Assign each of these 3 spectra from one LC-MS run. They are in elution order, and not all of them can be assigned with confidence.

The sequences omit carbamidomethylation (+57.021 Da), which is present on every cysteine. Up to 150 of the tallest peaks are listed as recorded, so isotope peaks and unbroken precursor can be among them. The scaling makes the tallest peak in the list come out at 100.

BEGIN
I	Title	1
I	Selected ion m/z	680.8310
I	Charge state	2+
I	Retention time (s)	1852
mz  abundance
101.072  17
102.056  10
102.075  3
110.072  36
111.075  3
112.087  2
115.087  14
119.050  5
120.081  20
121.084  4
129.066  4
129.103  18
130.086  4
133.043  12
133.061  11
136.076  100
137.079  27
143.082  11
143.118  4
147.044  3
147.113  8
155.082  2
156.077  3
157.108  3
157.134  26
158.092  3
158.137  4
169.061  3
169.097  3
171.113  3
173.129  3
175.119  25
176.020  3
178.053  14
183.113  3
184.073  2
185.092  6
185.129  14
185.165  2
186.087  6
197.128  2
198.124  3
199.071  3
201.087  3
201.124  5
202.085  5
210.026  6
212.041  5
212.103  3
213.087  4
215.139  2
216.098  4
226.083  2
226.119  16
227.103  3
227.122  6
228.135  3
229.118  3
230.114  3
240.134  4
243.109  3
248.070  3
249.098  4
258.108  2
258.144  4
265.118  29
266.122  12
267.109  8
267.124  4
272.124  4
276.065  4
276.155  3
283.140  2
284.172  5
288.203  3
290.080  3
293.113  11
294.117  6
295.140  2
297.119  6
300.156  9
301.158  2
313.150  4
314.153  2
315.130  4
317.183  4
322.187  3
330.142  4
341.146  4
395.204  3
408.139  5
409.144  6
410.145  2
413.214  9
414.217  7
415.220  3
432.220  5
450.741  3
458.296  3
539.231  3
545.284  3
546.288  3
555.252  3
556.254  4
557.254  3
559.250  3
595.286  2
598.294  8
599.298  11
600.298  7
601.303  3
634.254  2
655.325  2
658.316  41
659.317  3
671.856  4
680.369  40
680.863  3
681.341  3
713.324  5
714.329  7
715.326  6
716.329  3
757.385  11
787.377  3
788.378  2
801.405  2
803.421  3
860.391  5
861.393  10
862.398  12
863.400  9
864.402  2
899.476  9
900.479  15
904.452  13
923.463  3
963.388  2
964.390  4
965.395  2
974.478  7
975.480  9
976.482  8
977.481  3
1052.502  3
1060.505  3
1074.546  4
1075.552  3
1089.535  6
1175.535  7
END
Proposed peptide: AAEGQFVPEAADR
Match confidence: 85%
Calculated monoisotopic mass: 1359.6419 Da | Precursor error: +4.1 ppm | Neutral mass: 1359.647 Da
What each peak is: Imm-Q (101.072), Imm-E (102.056), Imm-Q iso1 (102.075), Imm-R-NH3 (112.087), a2 (115.087), Imm-F (120.081), Imm-F iso1 (121.084), b2 (143.082), y1-H2O (157.108), y1-NH3 (158.092), y1 (175.119), b3 (272.124), y4 (432.220), y6 (658.316), y6 iso1 (659.317), y7 (757.385), y8 (904.452), y10 (1089.535)

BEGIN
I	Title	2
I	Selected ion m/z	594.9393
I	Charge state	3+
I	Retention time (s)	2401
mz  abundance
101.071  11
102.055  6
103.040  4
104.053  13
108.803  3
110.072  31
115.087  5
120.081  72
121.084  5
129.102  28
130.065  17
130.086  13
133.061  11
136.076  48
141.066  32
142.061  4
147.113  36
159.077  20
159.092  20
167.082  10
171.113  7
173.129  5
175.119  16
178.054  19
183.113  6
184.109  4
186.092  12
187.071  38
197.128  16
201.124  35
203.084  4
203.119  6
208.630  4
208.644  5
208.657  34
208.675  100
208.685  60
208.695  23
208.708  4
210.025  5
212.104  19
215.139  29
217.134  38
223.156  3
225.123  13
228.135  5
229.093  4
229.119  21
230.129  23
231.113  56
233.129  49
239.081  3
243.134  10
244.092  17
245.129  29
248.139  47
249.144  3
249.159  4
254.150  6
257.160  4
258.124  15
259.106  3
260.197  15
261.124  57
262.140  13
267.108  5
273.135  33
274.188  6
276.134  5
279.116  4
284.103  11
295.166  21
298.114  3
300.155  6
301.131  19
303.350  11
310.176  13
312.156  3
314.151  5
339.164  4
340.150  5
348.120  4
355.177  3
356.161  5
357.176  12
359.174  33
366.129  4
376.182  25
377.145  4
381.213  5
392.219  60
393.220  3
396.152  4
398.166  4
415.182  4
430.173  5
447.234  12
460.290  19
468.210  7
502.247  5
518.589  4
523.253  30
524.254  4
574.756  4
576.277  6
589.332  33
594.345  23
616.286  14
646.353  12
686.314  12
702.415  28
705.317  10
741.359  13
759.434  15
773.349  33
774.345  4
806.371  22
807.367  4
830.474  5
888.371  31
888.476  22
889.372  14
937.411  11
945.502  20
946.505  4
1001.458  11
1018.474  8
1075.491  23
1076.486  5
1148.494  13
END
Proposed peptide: none found
Neutral mass: 1781.796 Da
Seems to contain ions of: QFPFNPNMTEEHYK (3+, m/z 594.60): y1 (147.113), b2 (276.134), y2 (310.176), y3 (447.234), y4 (576.277), y5 (705.317), y6 (806.371), y7 (937.411)

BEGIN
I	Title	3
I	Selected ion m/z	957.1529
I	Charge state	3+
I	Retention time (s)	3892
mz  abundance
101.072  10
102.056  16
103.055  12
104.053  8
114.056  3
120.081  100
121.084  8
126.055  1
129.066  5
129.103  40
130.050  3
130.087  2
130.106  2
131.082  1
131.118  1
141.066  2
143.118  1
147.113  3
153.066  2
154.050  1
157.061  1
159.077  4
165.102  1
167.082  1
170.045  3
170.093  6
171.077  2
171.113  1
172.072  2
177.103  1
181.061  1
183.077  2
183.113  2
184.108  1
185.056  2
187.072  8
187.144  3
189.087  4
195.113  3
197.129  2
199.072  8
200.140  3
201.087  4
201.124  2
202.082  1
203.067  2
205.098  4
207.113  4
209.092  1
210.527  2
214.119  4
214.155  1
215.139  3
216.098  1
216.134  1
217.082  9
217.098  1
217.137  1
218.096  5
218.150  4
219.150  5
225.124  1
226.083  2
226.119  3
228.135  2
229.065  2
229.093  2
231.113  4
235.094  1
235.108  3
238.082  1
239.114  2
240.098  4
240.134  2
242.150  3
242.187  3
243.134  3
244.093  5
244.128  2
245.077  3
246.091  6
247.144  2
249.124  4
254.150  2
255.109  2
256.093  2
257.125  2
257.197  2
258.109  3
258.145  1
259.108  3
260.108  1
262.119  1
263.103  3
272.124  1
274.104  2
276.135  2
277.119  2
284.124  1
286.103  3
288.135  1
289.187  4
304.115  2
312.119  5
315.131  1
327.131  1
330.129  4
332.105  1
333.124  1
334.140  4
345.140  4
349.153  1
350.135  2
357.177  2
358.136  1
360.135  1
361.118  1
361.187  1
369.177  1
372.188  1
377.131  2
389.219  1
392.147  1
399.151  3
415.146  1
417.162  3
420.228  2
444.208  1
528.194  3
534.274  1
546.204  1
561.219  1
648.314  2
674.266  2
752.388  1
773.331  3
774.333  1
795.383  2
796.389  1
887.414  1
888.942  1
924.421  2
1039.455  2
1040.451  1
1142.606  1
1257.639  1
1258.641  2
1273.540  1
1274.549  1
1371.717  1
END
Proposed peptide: unassigned
Neutral mass: 2868.437 Da

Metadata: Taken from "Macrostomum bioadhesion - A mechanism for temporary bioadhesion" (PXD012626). Organism(s): Macrostomum lignano. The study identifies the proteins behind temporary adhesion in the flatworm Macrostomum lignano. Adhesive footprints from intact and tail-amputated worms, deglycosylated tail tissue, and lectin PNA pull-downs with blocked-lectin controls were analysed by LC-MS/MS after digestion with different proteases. Sample details: strain: DV1; material: tail tissue; extract: deglycosylated. Cleavage enzyme: trypsin. Fragmentation: HCD; instrument: Q Exactive.